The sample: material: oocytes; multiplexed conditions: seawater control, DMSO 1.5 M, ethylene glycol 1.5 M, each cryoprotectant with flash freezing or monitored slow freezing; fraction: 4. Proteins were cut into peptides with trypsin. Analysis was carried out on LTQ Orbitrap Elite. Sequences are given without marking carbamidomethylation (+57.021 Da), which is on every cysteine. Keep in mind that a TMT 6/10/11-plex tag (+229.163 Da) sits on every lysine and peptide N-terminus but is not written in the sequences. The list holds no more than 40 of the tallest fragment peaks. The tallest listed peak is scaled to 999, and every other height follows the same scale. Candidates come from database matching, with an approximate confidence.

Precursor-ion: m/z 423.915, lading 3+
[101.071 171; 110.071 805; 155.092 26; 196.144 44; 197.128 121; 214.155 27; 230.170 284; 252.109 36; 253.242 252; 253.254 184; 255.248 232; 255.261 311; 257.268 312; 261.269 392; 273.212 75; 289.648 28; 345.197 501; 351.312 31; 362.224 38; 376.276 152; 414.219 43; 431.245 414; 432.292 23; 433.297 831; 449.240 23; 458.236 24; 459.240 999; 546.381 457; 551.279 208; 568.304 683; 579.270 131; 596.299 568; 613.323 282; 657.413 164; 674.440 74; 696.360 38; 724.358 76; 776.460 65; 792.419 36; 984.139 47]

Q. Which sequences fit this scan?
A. DNHQLGK (high)

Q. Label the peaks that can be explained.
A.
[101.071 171 [Imm-Q]; 110.071 805 [Imm-H]; 155.092 26 [unknown]; 196.144 44 [unknown]; 197.128 121 [unknown]; 214.155 27 [unknown]; 230.170 284 [intact tag]; 252.109 36 [internal NH]; 253.242 252 [unknown]; 253.254 184 [unknown]; 255.248 232 [unknown]; 255.261 311 [unknown]; 257.268 312 [unknown]; 261.269 392 [unknown]; 273.212 75 [unknown]; 289.648 28 [b3-H2O++]; 345.197 501 [b1]; 351.312 31 [unknown]; 362.224 38 [unknown]; 376.276 152 [y1]; 414.219 43 [unknown]; 431.245 414 [a2]; 432.292 23 [unknown]; 433.297 831 [y2]; 449.240 23 [unknown]; 458.236 24 [unknown]; 459.240 999 [b2]; 546.381 457 [y3]; 551.279 208 [unknown]; 568.304 683 [a3]; 579.270 131 [b3-NH3]; 596.299 568 [b3]; 613.323 282 [unknown]; 657.413 164 [y4-NH3]; 674.440 74 [y4]; 696.360 38 [a4]; 724.358 76 [b4]; 776.460 65 [unknown]; 792.419 36 [unknown]; 984.139 47 [unknown]]

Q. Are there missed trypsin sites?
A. No site was missed.

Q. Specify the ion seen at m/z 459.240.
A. The m/z 459.240 peak is b2, meaning the first 2 residues (DN), charge 1+.

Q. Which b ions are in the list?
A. b1, b2, b3 and b4.

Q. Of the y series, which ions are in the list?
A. y1, y2, y3 and y4.